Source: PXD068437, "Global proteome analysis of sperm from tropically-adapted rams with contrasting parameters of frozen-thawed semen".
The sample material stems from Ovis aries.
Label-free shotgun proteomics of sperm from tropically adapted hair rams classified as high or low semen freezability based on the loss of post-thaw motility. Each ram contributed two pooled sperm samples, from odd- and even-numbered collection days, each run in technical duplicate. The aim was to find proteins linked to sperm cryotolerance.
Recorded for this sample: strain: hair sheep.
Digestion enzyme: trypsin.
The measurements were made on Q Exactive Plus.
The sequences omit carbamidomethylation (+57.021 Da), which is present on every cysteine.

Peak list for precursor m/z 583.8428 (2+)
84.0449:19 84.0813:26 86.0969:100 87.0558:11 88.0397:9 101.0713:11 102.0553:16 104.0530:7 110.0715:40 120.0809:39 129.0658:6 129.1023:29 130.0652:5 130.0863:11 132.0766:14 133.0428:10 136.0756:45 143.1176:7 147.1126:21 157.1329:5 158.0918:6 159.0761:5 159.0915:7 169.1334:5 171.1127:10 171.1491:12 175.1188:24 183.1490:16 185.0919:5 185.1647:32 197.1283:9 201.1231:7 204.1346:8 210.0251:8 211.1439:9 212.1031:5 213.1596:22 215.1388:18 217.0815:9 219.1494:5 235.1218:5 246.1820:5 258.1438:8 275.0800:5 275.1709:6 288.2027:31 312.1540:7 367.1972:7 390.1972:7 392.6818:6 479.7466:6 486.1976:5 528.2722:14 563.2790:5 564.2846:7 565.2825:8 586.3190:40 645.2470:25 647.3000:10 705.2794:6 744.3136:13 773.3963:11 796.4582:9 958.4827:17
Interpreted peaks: 147.1126 is y1 +K, 275.1709 is y2 +Q, 390.1972 is y3 +D, 586.3190 is y5 +PV, 796.4582 is y7 +PI, 213.1596 is b2 +VL, 129.1023 is y1-H2O, 130.0863 is y1-NH3, 258.1438 is y2-NH3, 185.1647 is a2, 312.1540 is internal PVD, 84.0449 is imm Q-NH3, 84.0813 is imm K-NH3, 86.0969 is imm L/I, 88.0397 is imm D, 101.0713 is imm Q
Likeliest peptide: VLASPIPVDQK 99%
Monoisotopic mass: 1165.6707 Da; Share of listed intensity explained: 39%; Precursor neutral mass: 1165.671 Da